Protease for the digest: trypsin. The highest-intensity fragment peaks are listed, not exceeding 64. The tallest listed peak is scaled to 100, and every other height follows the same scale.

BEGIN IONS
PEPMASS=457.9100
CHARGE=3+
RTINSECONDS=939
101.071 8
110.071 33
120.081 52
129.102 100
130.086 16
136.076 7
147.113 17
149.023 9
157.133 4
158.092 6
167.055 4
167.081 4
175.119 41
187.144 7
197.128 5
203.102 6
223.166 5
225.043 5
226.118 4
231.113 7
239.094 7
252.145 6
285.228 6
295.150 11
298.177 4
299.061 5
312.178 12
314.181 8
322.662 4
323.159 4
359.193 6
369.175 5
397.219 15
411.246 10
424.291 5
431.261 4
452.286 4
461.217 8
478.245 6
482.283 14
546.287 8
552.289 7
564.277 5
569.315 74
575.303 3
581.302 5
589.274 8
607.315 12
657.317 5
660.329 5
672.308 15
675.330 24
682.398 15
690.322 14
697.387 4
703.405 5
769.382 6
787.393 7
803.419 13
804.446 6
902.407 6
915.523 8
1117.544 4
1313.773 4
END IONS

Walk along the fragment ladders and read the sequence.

The precursor ion at m/z 457.9100 carries charge 3+, so its neutral mass is 1370.708 Da.

y-ion series, C-terminus onward, starting at 19.018 (water plus a proton):
y1 175.119: +156.101 = R
y2 312.178: +137.059 = H
y3 411.246: +99.068 = V
y4 482.283: +71.037 = A
y5 569.315: +87.032 = S
y6 682.398: +113.083 = L/I
Remainder from the last y ion to MH+: 689.32 = an unresolved gap

The b series is read from the N-terminus and starts from a proton (1.007):
b(n) 314.181: +313.174 = an unresolved gap
b(n) 461.217: +147.036 = M(+15.99)
b(n) 589.274: +128.057 = Q
b(n) 690.322: +101.048 = T

These singly charged ions give only part of the sequence: [gap 313.174]M[+15.9949]QTLSAVHR. L = Leu or Ile.

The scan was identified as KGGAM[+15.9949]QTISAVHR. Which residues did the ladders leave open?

The gap of 313.174 is KGGA, calculated 313.175.
The peptide's calculated mass is 1370.709 Da.

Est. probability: 99%
Annotation: 101.071 imm. Q, 110.071 imm. H, 158.092 y1-NH3, 175.119 y1, 226.118 b3-NH3, 231.113 b5²⁺, 295.150 y2-NH3, 312.178 y2, 314.181 b4, 397.219 b5-CH4SO, 411.246 y3, 461.217 b5, 482.283 y4, 552.289 y5-NH3, 569.315 y5, 589.274 b6, 672.308 b7-H2O, 682.398 y6, 690.322 b7